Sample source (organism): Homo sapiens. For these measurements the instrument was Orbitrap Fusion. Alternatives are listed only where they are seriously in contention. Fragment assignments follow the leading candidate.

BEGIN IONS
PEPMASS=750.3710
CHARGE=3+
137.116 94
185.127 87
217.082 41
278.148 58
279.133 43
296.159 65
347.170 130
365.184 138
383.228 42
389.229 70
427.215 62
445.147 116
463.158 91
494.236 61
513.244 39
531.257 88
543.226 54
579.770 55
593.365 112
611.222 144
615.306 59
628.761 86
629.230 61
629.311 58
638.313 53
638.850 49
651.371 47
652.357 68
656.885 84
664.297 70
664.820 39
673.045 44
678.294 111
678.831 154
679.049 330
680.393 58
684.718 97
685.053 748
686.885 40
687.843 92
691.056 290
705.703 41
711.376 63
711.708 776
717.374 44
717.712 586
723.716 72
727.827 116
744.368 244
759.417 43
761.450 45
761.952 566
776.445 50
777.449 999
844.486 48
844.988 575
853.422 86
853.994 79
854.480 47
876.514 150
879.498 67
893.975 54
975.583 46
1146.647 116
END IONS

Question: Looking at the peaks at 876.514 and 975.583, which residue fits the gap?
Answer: The interval measures 99.069 and matches valine (V), residue mass 99.068.

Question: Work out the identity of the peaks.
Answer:
185.127 y1 +R(+10.01)
383.228 y3 +PT
593.365 y5 +PL
680.393 y6 +S
777.449 y7 +P
389.229 y7 2+
876.514 y8 +V
975.583 y9 +V
1146.647 y11 +GN
656.885 y12 2+ +R(+10.01)
761.952 y14 2+ +PL
893.975 y16 2+ +PS(+79.97)
296.159 b2 +ER(+10.01)
463.158 b3 +S(+79.97)
844.988 y16-H3PO4 2+
278.148 b2-H2O
279.133 b2-NH3
365.184 b3-H3PO4
445.147 b3-H2O
629.230 b5-H3PO4
543.226 b8-H2O 2+
628.761 b10-H2O 2+
638.313 b11-H3PO4 2+
678.294 b11-H2O 2+
687.843 b12-H3PO4 2+
727.827 b12-H2O 2+
717.712 p-H3PO4 3+
744.368 p-H2O 3+

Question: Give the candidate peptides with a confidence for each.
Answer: {"ER(+10.01)S(+79.97)PS(+79.97)PLR(+10.01)GNVVPSPLPTR(+10.01)": "99%"}

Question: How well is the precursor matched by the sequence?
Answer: Calculation gives m/z 750.3709, hence an error of +0.1 ppm.

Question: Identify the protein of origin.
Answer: Calcium-regulated heat-stable protein 1 (CARHSP1, Q9Y2V2), residues 28 to 46.